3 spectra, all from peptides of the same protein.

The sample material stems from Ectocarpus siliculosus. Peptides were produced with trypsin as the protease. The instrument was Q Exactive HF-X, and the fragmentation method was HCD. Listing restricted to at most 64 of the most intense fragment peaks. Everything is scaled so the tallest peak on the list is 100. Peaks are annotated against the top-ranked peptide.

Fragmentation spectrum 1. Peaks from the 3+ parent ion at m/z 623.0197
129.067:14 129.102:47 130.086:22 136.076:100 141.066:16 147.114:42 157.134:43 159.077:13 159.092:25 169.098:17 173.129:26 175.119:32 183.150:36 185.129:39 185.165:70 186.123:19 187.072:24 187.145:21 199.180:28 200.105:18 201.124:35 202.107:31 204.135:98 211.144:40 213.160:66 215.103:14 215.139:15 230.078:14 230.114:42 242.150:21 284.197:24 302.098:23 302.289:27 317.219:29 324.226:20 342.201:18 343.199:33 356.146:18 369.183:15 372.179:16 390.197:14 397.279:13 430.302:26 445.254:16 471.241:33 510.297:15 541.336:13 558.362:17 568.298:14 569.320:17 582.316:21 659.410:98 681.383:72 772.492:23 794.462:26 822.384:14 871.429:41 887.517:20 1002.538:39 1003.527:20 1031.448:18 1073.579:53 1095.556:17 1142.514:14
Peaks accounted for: 147.114 = y1 +K; 204.135 = y2 +G; 317.219 = y3 +I; 430.302 = y4 +L; 558.362 = y5 +Q; 659.410 = y6 +T; 772.492 = y7 +I; 887.517 = y8 +D; 1002.538 = y9 +D; 1073.579 = y10 +A; 213.160 = b2 +VL; 342.201 = b3 +E; 471.241 = b4 +Q(deam); 568.298 = b5 +P; 681.383 = b6 +L; 794.462 = b7 +I; 1095.556 = b10 +ADD; 129.102 = y1-H2O; 130.086 = y1-NH3; 186.123 = y2-H2O; 541.336 = y5-NH3; 185.165 = a2; 157.134 = internal-IA-CO; 159.077 = internal-AD-CO; 183.150 = internal-PL-CO; 185.129 = internal-IA; 187.072 = internal-AD; 187.145 = internal-IT-CO; 211.144 = internal-PL; 215.139 = internal-IT; 230.114 = internal-TQ; 242.150 = internal-QL; 284.197 = internal-LIG; 302.098 = internal-ADD; 324.226 = internal-PLI; 343.199 = internal-ITQ; 356.146 = internal-EQ(deam)P; 372.179 = internal-LEQ(deam)
First choice: VLEQ(deam)PLIADDITQLIGK 0.99

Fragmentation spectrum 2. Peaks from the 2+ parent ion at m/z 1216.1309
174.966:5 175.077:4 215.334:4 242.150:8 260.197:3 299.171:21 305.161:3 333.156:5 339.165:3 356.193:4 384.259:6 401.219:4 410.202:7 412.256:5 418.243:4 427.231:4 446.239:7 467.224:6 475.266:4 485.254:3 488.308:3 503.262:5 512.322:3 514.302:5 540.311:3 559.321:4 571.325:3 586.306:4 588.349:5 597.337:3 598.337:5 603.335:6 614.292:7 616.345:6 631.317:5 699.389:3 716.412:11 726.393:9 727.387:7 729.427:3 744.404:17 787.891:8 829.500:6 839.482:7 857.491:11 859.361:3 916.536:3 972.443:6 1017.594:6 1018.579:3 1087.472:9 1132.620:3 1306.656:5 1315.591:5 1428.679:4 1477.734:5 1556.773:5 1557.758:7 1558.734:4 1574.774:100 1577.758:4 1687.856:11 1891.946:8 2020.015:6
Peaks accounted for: 260.197 = y2 +LK; 488.308 = y4 +EV; 603.335 = y5 +D; 716.412 = y6 +I; 829.500 = y7 +L; 916.536 = y8 +S; 1132.620 = y10 +DT; 1306.656 = y11 +C(pam); 1477.734 = y13 +GN; 1574.774 = y14 +P; 787.891 = y14++; 1687.856 = y15 +I; 1891.946 = y17 +GF; 2020.015 = y19 +GA; 242.150 = b2 +IQ; 299.171 = b3 +G; 412.256 = b4 +I; 540.311 = b6 +GA; 597.337 = b7 +G; 744.404 = b8 +F; 857.491 = b9 +I; 586.306 = y5-NH3; 699.389 = y6-NH3; 1556.773 = y14-H2O; 1557.758 = y14-NH3; 726.393 = b8-H2O; 839.482 = b9-H2O; 384.259 = a4; 512.322 = a6; 333.156 = internal-GAGF; 356.193 = internal-QGIG
First choice: IQGIGAGFIPGNC(pam)DTSLIDEVLK 0.90

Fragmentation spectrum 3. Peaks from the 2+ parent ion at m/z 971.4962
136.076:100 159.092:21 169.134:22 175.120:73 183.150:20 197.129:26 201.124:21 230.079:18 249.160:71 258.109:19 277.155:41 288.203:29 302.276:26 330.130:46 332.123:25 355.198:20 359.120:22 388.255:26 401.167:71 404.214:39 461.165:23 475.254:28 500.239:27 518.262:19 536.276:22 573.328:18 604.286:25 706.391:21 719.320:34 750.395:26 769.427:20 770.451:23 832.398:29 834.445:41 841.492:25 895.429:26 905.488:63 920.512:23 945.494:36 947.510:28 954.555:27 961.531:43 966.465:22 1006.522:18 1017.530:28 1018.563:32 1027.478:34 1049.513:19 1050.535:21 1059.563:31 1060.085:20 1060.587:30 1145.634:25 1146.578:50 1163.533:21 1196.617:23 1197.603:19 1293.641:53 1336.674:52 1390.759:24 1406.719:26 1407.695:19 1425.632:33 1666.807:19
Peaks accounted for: 404.214 = y3 +KEQ; 475.254 = y4 +A; 604.286 = y5 +E; 719.320 = y6 +D; 832.398 = y7 +L; 945.494 = y8 +I; 1146.578 = y10 +SN; 1293.641 = y11 +F; 1406.719 = y12 +L; 277.155 = b2 +YL; 536.276 = b5 +STA; 258.109 = y2-H2O; 518.262 = b5-H2O; 249.160 = a2; 136.076 = immonium Y
First choice: YLSTALFSNILDEAKEQ 0.99

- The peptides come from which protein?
  Cysteine synthase (CYS, D7G5F6).

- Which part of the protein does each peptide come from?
  VLEQPLIADDITQLIGK (21-37), IQGIGAGFIPGNCDTSLIDEVLK (246-268), YLSTALFSNILDEAKEQ (325-341).

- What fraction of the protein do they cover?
  Residue count: 57 covered of 345 total (17%).